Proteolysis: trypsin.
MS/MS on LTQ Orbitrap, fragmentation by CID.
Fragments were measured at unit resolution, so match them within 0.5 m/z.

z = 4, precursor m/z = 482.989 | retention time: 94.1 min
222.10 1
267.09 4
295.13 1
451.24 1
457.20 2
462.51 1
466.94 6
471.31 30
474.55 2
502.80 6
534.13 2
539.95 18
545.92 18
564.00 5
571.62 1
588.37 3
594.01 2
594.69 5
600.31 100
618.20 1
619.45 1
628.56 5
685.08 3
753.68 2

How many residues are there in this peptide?
A total of 15 residues.

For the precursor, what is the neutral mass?
Neutral mass = 4 × (m/z − 1.00728) = 1927.927 Da.

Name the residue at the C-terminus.
Arginine, R.

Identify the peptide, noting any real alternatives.
1) MYEHIETYKLNGQFR: 99%

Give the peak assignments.
y14+++: 600.31
y13+++: 545.92
y13-H2O+++ or y13-NH3+++: 539.95
y12+++: 502.80
y9++: 564.00
y10++: 628.56
a2: 267.09
y11++: 685.08
b8++: 534.13
y12++: 753.68

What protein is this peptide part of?
Sucrose synthase (Sus1, Q9T0M9, Pisum sativum), residues 627 to 641; number of other genes with the same peptide: 1.

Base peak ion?
The peak at m/z 600.31 is y14+++: the last 14 residues (YEHIETYKLNGQFR), charge 3+.